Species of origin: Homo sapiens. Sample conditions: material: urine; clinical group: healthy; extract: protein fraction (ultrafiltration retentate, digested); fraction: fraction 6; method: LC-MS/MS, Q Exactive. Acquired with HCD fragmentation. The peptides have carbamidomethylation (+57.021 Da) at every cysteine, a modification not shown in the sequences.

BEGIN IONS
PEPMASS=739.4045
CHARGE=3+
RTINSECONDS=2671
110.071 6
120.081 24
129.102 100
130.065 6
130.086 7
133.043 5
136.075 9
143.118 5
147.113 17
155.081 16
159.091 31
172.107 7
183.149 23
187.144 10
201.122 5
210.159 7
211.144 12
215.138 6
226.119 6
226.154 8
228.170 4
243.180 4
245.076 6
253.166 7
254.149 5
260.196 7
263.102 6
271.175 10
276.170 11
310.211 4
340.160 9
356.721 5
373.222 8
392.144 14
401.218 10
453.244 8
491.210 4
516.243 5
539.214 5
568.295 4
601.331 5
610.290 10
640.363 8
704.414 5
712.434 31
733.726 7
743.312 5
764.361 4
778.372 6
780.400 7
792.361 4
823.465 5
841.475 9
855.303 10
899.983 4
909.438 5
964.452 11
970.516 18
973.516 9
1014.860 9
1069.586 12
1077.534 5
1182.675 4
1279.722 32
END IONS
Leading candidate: (carb)-KVFDEFKPLVEEPQNLIK
Estimated confidence: high, 99%
Modifications: carbamylation on the N-terminus
Chemical formula: C103H162N24O30
Theoretical neutral mass: 2215.1889 Da
Taxon: Homo sapiens
Ion assignments: 147.113 = y1, 260.196 = y2, 187.144 = y3²⁺, 712.434 = y6, 356.721 = y6²⁺, 841.475 = y7, 970.516 = y8, 1069.586 = y9, 1182.675 = y10, 1279.722 = y11, 640.363 = y11²⁺, 704.414 = y12²⁺, 899.983 = y15²⁺, 973.516 = y16²⁺, 172.107 = b1, 271.175 = b2, 129.102 = y1-H2O, 130.086 = y1-NH3, 823.465 = y7-H2O, 253.166 = b2-H2O, 254.149 = b2-NH3, 401.218 = b3-NH3, 516.243 = b4-NH3, 792.361 = b6-NH3, 243.180 = a2, 733.726 = prec-NH3³⁺, 310.211 = int PLV, 340.160 = int PQN, 373.222 = int FKP, 392.144 = int FDE, 453.244 = int PQNL, 491.210 = int VFDE, 539.214 = int FDEF, 568.295 = int PLVEE, 120.081 = imm F